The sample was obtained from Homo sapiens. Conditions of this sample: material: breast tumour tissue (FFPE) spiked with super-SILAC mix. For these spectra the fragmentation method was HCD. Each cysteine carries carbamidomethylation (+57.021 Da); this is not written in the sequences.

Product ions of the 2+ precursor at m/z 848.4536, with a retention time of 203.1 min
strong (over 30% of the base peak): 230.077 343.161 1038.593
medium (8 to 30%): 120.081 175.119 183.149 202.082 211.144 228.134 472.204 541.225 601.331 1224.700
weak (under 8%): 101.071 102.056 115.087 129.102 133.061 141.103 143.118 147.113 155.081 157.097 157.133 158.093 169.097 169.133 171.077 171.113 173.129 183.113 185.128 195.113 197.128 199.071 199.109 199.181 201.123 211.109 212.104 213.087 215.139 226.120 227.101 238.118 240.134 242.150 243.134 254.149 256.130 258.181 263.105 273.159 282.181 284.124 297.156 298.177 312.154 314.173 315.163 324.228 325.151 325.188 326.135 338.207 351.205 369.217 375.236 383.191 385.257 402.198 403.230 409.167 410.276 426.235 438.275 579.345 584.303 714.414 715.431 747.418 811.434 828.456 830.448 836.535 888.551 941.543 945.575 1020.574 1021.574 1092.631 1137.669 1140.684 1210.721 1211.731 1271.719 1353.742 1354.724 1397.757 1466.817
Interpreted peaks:
175.119,y1 +R
375.236,y3 +SL
601.331,y5 +PE
714.414,y6 +L
828.456,y7 +N
941.543,y8 +L
1038.593,y9 +P
1137.669,y10 +V
1224.700,y11 +S
1353.742,y12 +E
1466.817,y13 +L
230.077,b2 +[+43.0058]-N[+0.9840]A
343.161,b3 +L
472.204,b4 +E
158.093,y1-NH3
584.303,y5-NH3
811.434,y7-NH3
1020.574,y9-H2O
1021.574,y9-NH3
325.151,b3-H2O
326.135,b3-NH3
541.225,b5-H2O
202.082,a2
315.163,a3
157.133,internal AL-CO
169.133,internal VP-CO
173.129,internal SL-CO
183.113,internal SL-H2O
183.149,internal PL-CO
185.128,internal AL
197.128,internal VP
199.109,internal PE-CO
201.123,internal SL
211.144,internal PL
215.139,internal LE-CO
227.101,internal PE
228.134,internal LN
243.134,internal LE
314.173,internal ALE
325.188,internal PLN
102.056,imm(E)
First choice: [+43.0058]-N[+0.9840]ALESVPLNLPESLR
Confidence: high
Monoisotopic mass: 1694.8839 Da
Error: +5.1 ppm
Share of listed intensity explained: 72%
Protein match: Mimecan (OGN, P20774)
Protein positions: 223-237
Residues whose order the peaks leave open: N1-A2, P11-E12, S13-L14